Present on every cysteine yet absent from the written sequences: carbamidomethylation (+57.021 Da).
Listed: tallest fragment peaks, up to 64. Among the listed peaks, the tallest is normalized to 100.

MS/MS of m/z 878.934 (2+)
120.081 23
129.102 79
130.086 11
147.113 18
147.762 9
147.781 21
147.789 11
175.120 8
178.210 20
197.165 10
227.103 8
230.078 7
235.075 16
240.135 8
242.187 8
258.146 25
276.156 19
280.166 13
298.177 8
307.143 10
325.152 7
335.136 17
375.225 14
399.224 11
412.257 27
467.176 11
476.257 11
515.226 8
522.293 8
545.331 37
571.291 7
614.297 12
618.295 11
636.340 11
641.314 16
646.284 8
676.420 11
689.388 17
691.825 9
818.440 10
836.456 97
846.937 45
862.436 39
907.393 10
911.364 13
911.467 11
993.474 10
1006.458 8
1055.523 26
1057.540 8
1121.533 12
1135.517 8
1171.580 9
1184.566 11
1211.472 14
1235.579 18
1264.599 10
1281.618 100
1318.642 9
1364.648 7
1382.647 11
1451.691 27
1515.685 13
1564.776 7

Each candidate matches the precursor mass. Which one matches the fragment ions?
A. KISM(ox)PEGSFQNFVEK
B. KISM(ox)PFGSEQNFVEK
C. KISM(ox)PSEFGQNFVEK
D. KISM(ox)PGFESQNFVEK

A, i.e. KISM(ox)PEGSFQNFVEK. Matched b and y ions stand at 19 for A, 17 for B, 17 for C and 17 for D.

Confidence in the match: very strong, 99%
Peak identities:
120.081 → F immonium
129.102 → y1-H2O
130.086 → y1-NH3
147.113 → y1
242.187 → b2
258.146 → y2-H2O
276.156 → y2
375.225 → y3
412.257 → b4-CH4SO
476.257 → b4
522.293 → y4
618.295 → b11^2
636.340 → y5
641.314 → y11^2
646.284 → int. PEGSFQ
691.825 → b12^2
846.937 → prec-CH4SO^2
911.467 → y7
993.474 → b9
1055.523 → y9
1057.540 → b10-CH4SO
1121.533 → b10
1171.580 → b11-CH4SO
1184.566 → y10
1235.579 → b11
1264.599 → y11-NH3
1281.618 → y11
1318.642 → b12-CH4SO
1364.648 → b12-H2O
1382.647 → b12
1451.691 → y13-CH4SO
1515.685 → y13
1564.776 → y14-CH4SO